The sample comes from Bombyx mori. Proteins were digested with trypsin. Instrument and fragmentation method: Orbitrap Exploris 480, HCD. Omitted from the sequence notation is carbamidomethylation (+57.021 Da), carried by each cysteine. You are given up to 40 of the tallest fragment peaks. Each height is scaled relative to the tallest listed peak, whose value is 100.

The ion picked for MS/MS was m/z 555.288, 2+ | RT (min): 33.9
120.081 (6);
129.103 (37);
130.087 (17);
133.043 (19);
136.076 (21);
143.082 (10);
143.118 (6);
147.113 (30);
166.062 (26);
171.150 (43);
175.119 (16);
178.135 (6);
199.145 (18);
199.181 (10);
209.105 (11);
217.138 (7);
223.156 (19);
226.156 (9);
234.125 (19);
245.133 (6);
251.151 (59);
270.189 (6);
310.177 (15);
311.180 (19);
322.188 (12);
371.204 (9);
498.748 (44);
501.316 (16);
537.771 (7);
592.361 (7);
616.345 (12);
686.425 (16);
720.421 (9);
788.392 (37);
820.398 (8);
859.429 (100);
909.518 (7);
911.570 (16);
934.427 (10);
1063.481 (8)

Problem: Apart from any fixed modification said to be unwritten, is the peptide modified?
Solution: No, none to report.

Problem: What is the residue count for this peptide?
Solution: Number of residues: 11.

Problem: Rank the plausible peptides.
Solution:
#1 LHAGDDAVGVR - 99%

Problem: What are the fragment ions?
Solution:
mz,ion
859.429,y9
251.151,b2
498.748,y10++
788.392,y8
223.156,a2
175.119,y1
501.316,y5
616.345,y6
322.188,b3
209.105,internal HA